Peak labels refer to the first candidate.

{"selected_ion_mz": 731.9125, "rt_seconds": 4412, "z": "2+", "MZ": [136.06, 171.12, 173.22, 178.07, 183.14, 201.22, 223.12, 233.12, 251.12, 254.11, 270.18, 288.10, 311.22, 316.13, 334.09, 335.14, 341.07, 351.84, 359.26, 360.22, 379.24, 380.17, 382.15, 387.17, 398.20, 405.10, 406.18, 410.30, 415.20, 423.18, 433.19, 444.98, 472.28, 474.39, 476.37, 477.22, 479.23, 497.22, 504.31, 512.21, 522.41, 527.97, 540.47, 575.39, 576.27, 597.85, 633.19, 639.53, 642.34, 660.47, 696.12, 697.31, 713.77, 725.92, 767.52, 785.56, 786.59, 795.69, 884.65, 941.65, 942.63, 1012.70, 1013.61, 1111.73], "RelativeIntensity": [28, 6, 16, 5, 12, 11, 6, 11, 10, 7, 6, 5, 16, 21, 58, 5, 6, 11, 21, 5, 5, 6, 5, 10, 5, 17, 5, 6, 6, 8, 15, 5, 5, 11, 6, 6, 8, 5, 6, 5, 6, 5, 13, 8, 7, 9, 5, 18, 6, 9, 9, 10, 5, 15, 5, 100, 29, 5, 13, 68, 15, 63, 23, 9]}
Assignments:
a2 223.12
b2-H2O 233.12
b2 251.12
b3-H2O 334.09
y3 359.26
y3 isotope 360.22
b4-H2O 433.19
y4 474.39
b5-H2O 504.31
b5 522.41
y5 575.39
b7-H2O 660.47
y7-H2O 767.52
y7 785.56
y7 isotope 786.59
y8 884.65
y9 941.65
y9 isotope 942.63
y10 1012.70
y10 isotope 1013.61
y11 1111.73
Proposed sequence: YSTVAGVPLTDLVK
Match probability: 0.99
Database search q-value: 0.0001 | Protein's organism: Methylorubrum extorquens | Precursor neutral mass: 1461.810 Da | Order not shown by the fragments: Y1-S2, P8-L9, L12-K14

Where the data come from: The sample analysed here came from Methylorubrum extorquens PA1. Experimental condition: strain: PA1; material: bacterial cells; setting: in planta (Arabidopsis thaliana phyllosphere). enzyme=trypsin. Data were collected with HCD fragmentation on Orbitrap Fusion. MS2 resolution: low (0.5 m/z tolerance).